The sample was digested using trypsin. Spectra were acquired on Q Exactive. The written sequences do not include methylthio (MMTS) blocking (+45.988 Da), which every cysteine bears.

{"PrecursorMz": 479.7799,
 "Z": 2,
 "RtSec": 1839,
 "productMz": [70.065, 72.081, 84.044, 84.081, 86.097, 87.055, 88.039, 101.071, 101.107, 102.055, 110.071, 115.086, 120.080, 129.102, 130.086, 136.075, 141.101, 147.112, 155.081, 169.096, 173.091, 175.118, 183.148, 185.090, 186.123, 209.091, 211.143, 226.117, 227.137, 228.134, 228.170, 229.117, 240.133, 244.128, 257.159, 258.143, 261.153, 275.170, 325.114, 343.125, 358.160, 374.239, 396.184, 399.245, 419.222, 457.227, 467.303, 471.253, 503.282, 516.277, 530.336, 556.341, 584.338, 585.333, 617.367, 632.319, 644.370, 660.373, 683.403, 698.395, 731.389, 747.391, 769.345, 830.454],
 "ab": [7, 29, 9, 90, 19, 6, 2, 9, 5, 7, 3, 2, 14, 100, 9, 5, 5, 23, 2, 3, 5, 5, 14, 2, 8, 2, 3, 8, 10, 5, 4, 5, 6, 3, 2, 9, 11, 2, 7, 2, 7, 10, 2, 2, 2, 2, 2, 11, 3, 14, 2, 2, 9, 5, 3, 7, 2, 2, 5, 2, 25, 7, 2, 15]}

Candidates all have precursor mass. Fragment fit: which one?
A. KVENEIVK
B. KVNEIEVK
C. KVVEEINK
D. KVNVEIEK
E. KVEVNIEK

Answer: C (KVVEEINK).

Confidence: 99%
Interpreted peaks: y1 at 147.112; y2 at 261.153; y3 at 374.239; y4 at 503.282; y5 at 632.319; y6 at 731.389; y7 at 830.454; b2 at 228.170; b5 at 585.333; b6 at 698.395; y1-H2O at 129.102; y1-NH3 at 130.086; y2-NH3 at 244.128; b2-NH3 at 211.143; a1 at 101.107; internal-VEE at 358.160; internal-VVEE at 457.227; immonium V at 72.081; immonium E-H2O at 84.044; immonium K-NH3 at 84.081; immonium L/I at 86.097; immonium N at 87.055; immonium E at 102.055